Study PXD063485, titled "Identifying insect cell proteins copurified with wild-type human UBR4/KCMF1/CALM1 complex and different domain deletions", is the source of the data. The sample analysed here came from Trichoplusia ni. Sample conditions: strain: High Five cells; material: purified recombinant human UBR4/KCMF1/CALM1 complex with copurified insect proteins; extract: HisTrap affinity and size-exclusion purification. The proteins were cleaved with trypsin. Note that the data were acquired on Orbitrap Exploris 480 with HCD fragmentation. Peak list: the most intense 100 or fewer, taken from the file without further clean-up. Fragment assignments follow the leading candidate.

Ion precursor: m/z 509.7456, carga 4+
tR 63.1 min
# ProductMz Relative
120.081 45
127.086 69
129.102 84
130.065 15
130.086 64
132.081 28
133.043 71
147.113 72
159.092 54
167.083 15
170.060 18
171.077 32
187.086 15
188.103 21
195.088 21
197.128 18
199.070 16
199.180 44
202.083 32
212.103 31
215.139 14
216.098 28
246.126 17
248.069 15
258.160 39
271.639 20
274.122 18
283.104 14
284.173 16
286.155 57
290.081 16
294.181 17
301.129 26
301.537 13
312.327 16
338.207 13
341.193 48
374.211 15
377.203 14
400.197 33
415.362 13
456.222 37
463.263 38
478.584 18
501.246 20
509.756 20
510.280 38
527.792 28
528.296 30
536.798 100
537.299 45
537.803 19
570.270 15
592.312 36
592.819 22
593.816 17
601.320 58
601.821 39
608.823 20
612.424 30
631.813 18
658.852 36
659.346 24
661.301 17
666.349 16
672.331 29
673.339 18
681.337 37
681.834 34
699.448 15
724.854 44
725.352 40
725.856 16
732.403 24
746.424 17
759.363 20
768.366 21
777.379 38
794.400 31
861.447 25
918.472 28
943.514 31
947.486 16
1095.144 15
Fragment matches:
- immonium F, 120.081
- y1-H2O+, 129.102
- y1-NH3+, 130.086
- immonium C(cam), 133.043
- y1+, 147.113
- immonium W, 159.092
- int NT-CO, 188.103
- int GH, 195.088
- int TL-H2O, 197.128
- int TL, 215.139
- int NT, 216.098
- int SC[Carbamidomethyl], 248.069
- a2+, 258.160
- y2+, 284.173
- b2+, 286.155
- int C[Carbamidomethyl]E, 290.081
- int WN, 301.129
- y3+, 341.193
- b3+, 400.197
- y4+, 456.222
- y8++, 463.263
- b4+, 501.246
- y9-H2O++, 527.792
- y9-H2O++ iso1, 528.296
- y9++, 536.798
- y9++ iso1, 537.299
- y9++ iso2, 537.803
- b5-H2O+, 570.270
- y10-H2O++, 592.312
- y10-H2O++ iso1, 592.819
- y10++, 601.320
- y10++ iso1, 601.821
- y11-H2O++, 672.331
- y11++, 681.337
- y11++ iso1, 681.834
- y12++, 724.854
- y12++ iso1, 725.352
- y12++ iso2, 725.856
- y13-H2O++, 759.363
- y13++, 768.366
Candidates, best first:
  VWNTSSC[Carbamidomethyl]EFVRTLN[Deamidated]GHK (confidence 0.99)
Formula: C88H134N26O28S
Cleavages seen: 12 of 16
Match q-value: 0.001
Protein: Beta-TrCP (LOC113492310, A0A7E5VBA0)
Protein's organism: Trichoplusia ni
Measured neutral mass: 2034.953 Da
Order not shown by the fragments: V1-W2, V10-L13